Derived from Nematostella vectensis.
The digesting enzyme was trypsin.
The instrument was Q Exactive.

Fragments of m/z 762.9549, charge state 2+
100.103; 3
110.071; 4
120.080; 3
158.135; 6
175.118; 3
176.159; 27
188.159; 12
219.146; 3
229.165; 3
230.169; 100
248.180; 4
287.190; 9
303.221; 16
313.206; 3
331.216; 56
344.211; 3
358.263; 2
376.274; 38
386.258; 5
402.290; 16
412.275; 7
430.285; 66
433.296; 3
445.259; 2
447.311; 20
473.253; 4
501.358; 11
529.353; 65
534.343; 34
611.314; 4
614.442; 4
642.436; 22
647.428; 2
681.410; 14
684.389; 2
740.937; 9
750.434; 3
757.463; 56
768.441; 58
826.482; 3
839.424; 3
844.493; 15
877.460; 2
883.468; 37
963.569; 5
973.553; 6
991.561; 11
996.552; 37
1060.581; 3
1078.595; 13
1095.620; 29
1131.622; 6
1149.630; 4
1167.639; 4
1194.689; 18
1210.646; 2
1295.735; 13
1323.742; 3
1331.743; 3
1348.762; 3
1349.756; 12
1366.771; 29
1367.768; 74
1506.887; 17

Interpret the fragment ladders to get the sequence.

Given a precursor m/z of 762.9549 and a charge of 2+, the neutral mass equals 1523.895 Da.

y ions, from the C-terminus, starting at water plus a proton (19.018):
y1 376.274: +357.256 = K(+229.16)
y2 447.311: +71.037 = A
y3 534.343: +87.032 = S
y4 681.410: +147.067 = F
y5 768.441: +87.031 = S
y6 883.468: +115.027 = D
y7 996.552: +113.084 = L/I
y8 1095.620: +99.068 = V
y9 1194.689: +99.069 = V
The whole peptide (MH+) lies 330.21 above the last y ion, matching T with the terminal +229.16

In the b series, reading runs from the N-terminus and begins at a proton (1.007):
b1 331.216: +330.209 = T with the terminal +229.16
b2 430.285: +99.069 = V
b3 529.353: +99.068 = V
b4 642.436: +113.083 = L/I
b5 757.463: +115.027 = D
b6 844.493: +87.030 = S
b7 991.561: +147.068 = F
b8 1078.595: +87.034 = S
b9 1149.630: +71.035 = A
The gap from the last b ion to the whole peptide (MH+, less water) is 357.26, which corresponds to K(+229.16)

The peptide that matches is (tmt)-TVVIDSFSAK(tmt), with a calculated mass of 1523.896 Da. Note that the steps do not separate L from I.

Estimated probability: 0.99
Ions assigned:
- 120.08: imm(F)
- 230.17: whole tag
- 303.22: a1
- 331.22: b1
- 358.26: y1-H2O
- 376.27: y1
- 402.29: a2
- 412.28: b2-H2O
- 430.29: b2
- 447.31: y2
- 501.36: a3
- 529.35: b3
- 534.34: y3
- 614.44: a4
- 642.44: b4
- 681.41: y4
- 750.43: y5-H2O
- 757.46: b5
- 768.44: y5
- 826.48: b6-H2O
- 844.49: b6
- 883.47: y6
- 963.57: a7
- 973.55: b7-H2O
- 991.56: b7
- 996.55: y7
- 1060.58: b8-H2O
- 1078.60: b8
- 1095.62: y8
- 1131.62: b9-H2O
- 1149.63: b9
- 1194.69: y9